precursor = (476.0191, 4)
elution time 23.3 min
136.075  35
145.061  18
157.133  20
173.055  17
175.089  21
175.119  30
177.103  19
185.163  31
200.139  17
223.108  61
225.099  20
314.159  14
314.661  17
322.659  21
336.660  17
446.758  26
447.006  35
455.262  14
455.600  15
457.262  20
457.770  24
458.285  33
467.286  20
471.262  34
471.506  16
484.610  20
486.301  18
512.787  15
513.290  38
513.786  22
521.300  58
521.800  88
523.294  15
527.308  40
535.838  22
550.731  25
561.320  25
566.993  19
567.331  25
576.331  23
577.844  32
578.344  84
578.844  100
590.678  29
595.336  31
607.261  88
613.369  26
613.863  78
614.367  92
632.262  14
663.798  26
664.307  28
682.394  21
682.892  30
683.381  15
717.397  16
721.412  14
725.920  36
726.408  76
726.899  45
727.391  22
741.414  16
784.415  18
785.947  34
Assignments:
486.301,y8²⁺
535.838,y9²⁺
721.412,y12²⁺
566.993,y14³⁺
590.678,y15³⁺
785.947,b13²⁺
314.159,b3-NH3
175.089,a2
567.331,y14³⁺+i
Peptide matches: {"MAKEEELVKVREKQLA": "high, 90%"}
PTMs: none
Chemical formula: C82H145N23O26S
Precursor mass error: +1.1 ppm
Share of listed intensity explained: 10%
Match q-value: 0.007
Source protein: Myosin-9 (MYH9, P35579)
Location: 848-863
Protein's organism: Homo sapiens
Measured neutral mass: 1900.047 Da

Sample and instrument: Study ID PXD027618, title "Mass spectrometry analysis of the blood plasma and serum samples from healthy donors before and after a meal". In terms of species, the sample is from Homo sapiens. Sample conditions: material: blood serum; clinical group: healthy; extract: endogenous peptides (below 10 kDa ultrafiltrate, C18 desalted). No protease was added before measurement. The spectra were recorded on Q Exactive HF.